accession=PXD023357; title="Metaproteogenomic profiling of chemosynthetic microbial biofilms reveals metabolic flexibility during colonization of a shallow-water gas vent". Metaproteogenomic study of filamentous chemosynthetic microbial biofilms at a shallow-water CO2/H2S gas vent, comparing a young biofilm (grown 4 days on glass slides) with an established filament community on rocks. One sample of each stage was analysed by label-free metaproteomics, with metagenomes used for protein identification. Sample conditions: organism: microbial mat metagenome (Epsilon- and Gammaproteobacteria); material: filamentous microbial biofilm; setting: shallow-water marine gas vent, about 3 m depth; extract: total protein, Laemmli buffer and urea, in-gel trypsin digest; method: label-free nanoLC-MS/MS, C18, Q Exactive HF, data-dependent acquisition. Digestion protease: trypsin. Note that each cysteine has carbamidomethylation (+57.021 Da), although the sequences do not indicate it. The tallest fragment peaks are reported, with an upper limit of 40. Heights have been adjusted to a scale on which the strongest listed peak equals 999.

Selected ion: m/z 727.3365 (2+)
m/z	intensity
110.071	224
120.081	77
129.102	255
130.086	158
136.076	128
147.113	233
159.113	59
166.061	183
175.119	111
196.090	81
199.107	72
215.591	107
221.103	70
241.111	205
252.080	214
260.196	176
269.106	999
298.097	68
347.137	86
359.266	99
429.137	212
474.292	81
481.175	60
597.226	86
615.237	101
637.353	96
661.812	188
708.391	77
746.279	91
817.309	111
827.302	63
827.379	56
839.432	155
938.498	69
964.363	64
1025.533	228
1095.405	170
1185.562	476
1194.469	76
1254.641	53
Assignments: 110.071 -> immonium H | 129.102 -> y1-H2O | 130.086 -> y1-NH3 | 136.076 -> immonium Y | 147.113 -> y1 | 241.111 -> a2 | 260.196 -> y2 | 269.106 -> b2 | 298.097 -> internal HC | 347.137 -> internal CSV | 359.266 -> y3 | 429.137 -> b3 | 474.292 -> y4 | 481.175 -> internal MAYD | 597.226 -> b5-H2O | 615.237 -> b5 | 637.353 -> y5 | 661.812 -> y11++ | 708.391 -> y6 | 746.279 -> b6 | 817.309 -> b7 | 839.432 -> y7 | 938.498 -> y8 | 1025.533 -> y9 | 1095.405 -> b9 | 1185.562 -> y10 | 1194.469 -> b10
Best candidate: MHCSVMAYDVIK
Est. probability: 0.99
Monoisotopic mass: 1452.6564 Da; Error: +1.4 ppm; Explained intensity: 80%; Bonds covered: 11 of 11; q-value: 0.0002